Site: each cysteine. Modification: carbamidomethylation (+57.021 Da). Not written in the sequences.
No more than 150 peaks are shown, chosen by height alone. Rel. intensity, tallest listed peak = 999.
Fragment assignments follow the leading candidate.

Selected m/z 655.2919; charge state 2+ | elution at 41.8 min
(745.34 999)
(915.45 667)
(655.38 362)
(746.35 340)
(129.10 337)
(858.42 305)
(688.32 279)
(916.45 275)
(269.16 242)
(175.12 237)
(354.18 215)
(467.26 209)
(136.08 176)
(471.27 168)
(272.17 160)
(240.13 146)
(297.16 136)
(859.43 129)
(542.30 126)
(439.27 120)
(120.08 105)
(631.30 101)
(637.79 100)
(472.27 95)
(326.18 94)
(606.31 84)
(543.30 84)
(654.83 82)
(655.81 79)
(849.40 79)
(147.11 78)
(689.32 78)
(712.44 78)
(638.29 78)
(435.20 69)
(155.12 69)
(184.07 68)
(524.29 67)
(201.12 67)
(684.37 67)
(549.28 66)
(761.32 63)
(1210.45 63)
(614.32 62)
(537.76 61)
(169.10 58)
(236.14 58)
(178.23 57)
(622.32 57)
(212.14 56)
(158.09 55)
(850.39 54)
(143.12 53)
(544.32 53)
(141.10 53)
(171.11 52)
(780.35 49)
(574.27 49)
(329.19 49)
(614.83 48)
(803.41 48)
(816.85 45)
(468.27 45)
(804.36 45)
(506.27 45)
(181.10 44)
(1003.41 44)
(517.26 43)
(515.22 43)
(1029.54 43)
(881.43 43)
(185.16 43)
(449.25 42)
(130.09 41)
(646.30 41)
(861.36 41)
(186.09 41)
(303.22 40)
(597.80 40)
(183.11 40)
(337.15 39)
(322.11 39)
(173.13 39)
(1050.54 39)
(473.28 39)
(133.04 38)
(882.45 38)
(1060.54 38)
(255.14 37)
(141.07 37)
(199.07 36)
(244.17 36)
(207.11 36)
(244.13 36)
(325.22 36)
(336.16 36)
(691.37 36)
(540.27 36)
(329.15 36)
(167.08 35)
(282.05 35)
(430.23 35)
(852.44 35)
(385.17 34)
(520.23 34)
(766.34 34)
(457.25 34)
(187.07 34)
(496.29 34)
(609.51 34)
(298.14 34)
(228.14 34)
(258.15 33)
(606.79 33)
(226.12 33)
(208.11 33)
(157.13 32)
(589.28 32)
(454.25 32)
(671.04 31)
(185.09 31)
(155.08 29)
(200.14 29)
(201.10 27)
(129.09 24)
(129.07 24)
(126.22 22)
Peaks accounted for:
y_1 +R 175.12
y_2 +P 272.17
y_3 +G 329.19
y_5 +GM 517.26
y_6 +G 574.27
y_7 +G 631.30
y_8 +G 688.32
y_9 +G 745.34
y_10 +L 858.42
y_11 +G 915.45
b_3 +GGS(+79.97) 282.05
y_1-17 158.09
y_2-17 255.14
y_13-98^2+ 549.28
b_3-98 184.07
b_4-98 297.16
b_5-98 354.18
b_6-98 467.26
b_7-98 524.29
int. LG-28 143.12
int. GP 155.08
int. LG 171.11
int. GLG 228.14
b_6-98 M+1 468.27
y_8 M+1 689.32
y_9 M+1 746.35
y_10 M+1 859.43
y_11 M+1 916.45
Proposed sequence: GGS(+79.97)LGLGGGGGMGPR (confidence 99%)
Calculated monoisotopic mass: 1308.5646 Da
Explained intensity: 44%
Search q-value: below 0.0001
Protein: Ephrin-B3 (Efnb3, O35393)
Protein positions: 272-286
Taxon: Mus musculus
Precursor neutral mass: 1308.569 Da
Order taken from the database: G1-S3, G11-M12

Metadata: The sample was taken from Mus musculus. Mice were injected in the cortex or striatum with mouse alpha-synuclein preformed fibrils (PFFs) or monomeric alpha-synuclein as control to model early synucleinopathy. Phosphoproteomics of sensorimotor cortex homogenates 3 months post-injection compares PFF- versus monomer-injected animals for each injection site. Conditions of this sample: strain: C57; material: sensorimotor cortex homogenate; treatment: monomeric alpha-synuclein (control); time: 3 months post-injection; extract: phosphopeptide enrichment (PolyMAC). Enzyme: trypsin. Spectra were acquired by HCD fragmentation; the instrument was Orbitrap Fusion Lumos.